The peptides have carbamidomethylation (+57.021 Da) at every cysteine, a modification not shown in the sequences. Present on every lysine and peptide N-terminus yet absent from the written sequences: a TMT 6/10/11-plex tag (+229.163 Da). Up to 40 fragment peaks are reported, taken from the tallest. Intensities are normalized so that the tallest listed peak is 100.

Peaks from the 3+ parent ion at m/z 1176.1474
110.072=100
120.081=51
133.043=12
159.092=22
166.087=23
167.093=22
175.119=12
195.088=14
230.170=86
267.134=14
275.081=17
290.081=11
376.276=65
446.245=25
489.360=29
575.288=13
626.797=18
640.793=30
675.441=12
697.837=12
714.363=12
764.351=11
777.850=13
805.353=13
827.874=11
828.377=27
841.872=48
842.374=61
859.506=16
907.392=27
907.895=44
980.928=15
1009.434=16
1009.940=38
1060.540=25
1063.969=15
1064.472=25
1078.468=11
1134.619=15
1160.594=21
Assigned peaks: immonium H at 110.07; immonium F at 120.08; immonium C(cam) at 133.04; immonium W at 159.09; y1+ at 166.09; tag ion at 230.17; y2+ at 267.13; b2+ at 446.25; b3+ at 575.29; b8++ at 640.79; b4-NH3+ at 714.36; b11++ at 841.87; b11++ iso1 at 842.37; b12++ at 907.39; b12++ iso1 at 907.90; b13++ at 980.93; b14++ at 1009.43; b14++ iso1 at 1009.94
Best candidate: SEERPYCEICEMFGHWATNCNDDETF [0.90]
PTMs: only the fixed ones | Calculated mass: 3525.4209 Da | Backbone bonds with an ion: 9 of 25 | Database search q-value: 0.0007 | Protein: CAP-Gly domain-containing linker protein 1 (Clip1, Q922J3) | Position in protein: 1366-1391 | Measured neutral mass: 3525.420 Da | Order not shown by the fragments: S1-E2, R4-E8, I9-E11, H15-E24

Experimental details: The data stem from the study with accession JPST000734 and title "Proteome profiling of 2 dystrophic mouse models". The sample is from Mus musculus. The digesting enzyme was trypsin. Peptides were fragmented with HCD and the spectra were recorded on Q Exactive.